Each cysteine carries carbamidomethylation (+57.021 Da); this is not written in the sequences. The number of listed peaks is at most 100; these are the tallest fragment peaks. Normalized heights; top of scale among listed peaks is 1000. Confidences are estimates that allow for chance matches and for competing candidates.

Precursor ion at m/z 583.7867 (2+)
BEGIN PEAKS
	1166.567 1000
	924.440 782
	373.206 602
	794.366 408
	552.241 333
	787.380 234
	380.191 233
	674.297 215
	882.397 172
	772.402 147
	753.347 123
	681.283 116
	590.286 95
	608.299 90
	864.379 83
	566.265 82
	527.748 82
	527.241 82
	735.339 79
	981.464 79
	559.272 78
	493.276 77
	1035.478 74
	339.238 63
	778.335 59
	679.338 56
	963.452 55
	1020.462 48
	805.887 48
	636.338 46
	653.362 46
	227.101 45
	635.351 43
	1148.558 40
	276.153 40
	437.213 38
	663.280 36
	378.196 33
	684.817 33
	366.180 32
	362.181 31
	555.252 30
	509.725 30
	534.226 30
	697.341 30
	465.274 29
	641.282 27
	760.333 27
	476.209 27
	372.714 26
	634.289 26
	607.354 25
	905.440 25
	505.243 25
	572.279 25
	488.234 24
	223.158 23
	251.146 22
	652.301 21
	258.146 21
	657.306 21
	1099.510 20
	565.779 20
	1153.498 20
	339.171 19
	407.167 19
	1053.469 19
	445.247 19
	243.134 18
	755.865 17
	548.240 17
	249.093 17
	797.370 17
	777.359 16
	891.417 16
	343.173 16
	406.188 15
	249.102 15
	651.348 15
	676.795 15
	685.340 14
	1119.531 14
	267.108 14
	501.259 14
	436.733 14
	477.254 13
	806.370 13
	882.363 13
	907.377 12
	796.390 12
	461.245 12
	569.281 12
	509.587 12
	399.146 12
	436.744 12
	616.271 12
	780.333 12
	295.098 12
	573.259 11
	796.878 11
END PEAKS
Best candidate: IEHLDADPEK 99%
PTMs: none
Error: -2.3 ppm
Share of listed intensity explained: 61%
Cleavages seen: 9 of 9
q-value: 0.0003
Source protein: Acyl carrier protein (acpP, B8GVP4)
Protein positions: 13-22
Taxon: Caulobacter vibrioides
Precursor neutral mass: 1165.559 Da
Specificity: one end was not made by the enzyme
Matched peaks: p 1166.567, y8 924.440, y3 373.206, b7 794.366, y7 787.380, b3 380.191, y6 674.297, b5-H2O 590.286, b5 608.299, y9^2+ 527.241, y5 559.272, b4 493.276, y9-H2O 1035.478, b6 679.338, b9 1020.462, int. PE 227.101, y2 276.153, b8-H2O^2+ 437.213, b3-H2O 362.181, y4 488.234, y2-H2O 258.146, y9 1053.469, b2 243.134, b8 891.417, a6 651.348, int. EH 267.108

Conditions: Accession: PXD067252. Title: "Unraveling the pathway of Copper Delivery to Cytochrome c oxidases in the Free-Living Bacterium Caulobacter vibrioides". Sample origin: Caulobacter vibrioides NA1000. Sample details: strain: NA1000; material: whole cells. The protease used was trypsin. The data come from timsTOF Pro.